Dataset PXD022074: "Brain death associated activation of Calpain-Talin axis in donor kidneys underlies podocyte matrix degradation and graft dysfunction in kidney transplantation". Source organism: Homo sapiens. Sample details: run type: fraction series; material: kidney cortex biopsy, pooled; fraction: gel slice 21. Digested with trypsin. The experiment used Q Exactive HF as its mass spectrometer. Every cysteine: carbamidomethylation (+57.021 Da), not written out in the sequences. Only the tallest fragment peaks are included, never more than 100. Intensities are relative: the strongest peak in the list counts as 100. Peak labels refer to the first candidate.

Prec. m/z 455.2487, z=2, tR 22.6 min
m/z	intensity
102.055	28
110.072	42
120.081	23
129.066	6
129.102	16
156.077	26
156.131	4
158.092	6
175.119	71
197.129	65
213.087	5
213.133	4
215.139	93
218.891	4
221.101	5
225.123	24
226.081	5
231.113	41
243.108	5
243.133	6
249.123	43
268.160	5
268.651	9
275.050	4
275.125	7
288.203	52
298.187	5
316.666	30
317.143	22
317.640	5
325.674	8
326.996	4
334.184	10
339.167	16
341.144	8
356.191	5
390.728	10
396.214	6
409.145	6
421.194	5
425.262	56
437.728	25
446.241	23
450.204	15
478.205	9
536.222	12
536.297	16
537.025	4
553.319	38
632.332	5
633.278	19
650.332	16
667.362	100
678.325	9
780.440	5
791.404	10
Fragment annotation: 175.119: y1 +R; 288.203: y2 +L; 425.262: y3 +H; 553.319: y4 +Q; 667.362: y5 +N; 334.184: y5 2+; 780.440: y6 +L; 390.728: y6 2+; 243.133: b2 +EL; 158.092: y1-NH3; 536.297: y4-NH3; 268.651: y4-NH3 2+; 650.332: y5-NH3; 325.674: y5-NH3 2+; 225.123: b2-H2O; 339.167: b3-H2O; 102.055: a1; 215.139: a2; 446.241: prec-H2O 2+; 243.108: int(NQ); 356.191: int(LNQ); 110.072: imm H
Sequence: ELNQHLR 99%
Modifications: none | Chemical formula: C38H64N14O12 | Theoretical neutral mass: 908.4828 Da | Backbone bonds with an ion: 6 of 6 | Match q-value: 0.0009 | Precursor neutral mass: 908.483 Da | Residues the ladder does not order: none